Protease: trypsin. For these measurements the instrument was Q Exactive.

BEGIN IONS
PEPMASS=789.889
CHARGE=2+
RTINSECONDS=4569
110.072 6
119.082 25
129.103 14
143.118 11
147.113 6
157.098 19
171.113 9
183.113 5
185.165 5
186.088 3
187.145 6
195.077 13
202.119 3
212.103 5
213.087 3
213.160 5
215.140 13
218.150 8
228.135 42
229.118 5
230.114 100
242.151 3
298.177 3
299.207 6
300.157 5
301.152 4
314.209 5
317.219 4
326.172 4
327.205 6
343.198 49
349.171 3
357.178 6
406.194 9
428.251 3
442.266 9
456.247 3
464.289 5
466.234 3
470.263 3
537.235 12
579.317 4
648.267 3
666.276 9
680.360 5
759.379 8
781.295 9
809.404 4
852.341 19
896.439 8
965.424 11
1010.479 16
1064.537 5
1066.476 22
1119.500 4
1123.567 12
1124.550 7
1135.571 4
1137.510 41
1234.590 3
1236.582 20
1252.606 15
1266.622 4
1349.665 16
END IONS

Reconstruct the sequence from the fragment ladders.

Precursor m/z = 789.889, charge = 2+, neutral mass = 1577.763 Da.

For the y series, read from the C-terminus and start from water plus a proton (19.018):
y1 147.113: +128.095 = K
y3 349.171: +202.058 = a gap (could be A + M, or D + S, in either order)
y4 406.194: +57.023 = G
y5 537.235: +131.041 = M
y6 666.276: +129.041 = E
y 852.341: +186.065 = a gap (could be W, or A + D, or E + G, in either order)
y 965.424: +113.083 = L/I
y 1066.476: +101.052 = T
y 1137.510: +71.034 = A
y 1236.582: +99.072 = V
y 1349.665: +113.083 = L/I
Gap from the last y ion to MH+: 229.11 = a gap (could be Q + T, in either order)

Take a proton (1.007) as the start and read the b series from the N-terminus:
b2 230.114: +229.107 = a gap (could be Q + T, in either order)
b3 343.198: +113.084 = L/I
b4 442.266: +99.068 = V

The steps fix {229.107}LVATL{186.065}EMG{202.058}K, where a mass stands for residues that they leave open. L = Leu or Ile.

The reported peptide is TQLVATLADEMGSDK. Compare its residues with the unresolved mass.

229.107 Da is TQ, whose residues add up to 229.106.
186.065 Da is AD, whose residues add up to 186.064.
202.058 Da is SD, whose residues add up to 202.059.
Whole peptide: calculated 1577.761 Da, measured 1577.763.

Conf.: 99%
Ions assigned:
mz,ion
129.10,y(1)-H2O
143.12,int. VA-CO
147.11,y(1)
171.11,int. VA
185.17,int. LV-CO
187.15,int. TL-CO
202.12,a(2)
212.10,b(2)-H2O
213.09,b(2)-NH3
213.16,int. LV
215.14,int. TL
230.11,b(2)
242.15,int. QL
300.16,int. LAD
326.17,b(3)-NH3
343.20,b(3)
349.17,y(3)
406.19,y(4)
442.27,b(4)
537.24,y(5)
648.27,y(6)-H2O
666.28,y(6)
852.34,y(8)
965.42,y(9)
1066.48,y(10)
1119.50,y(11)-H2O
1137.51,y(11)
1236.58,y(12)
1349.67,y(13)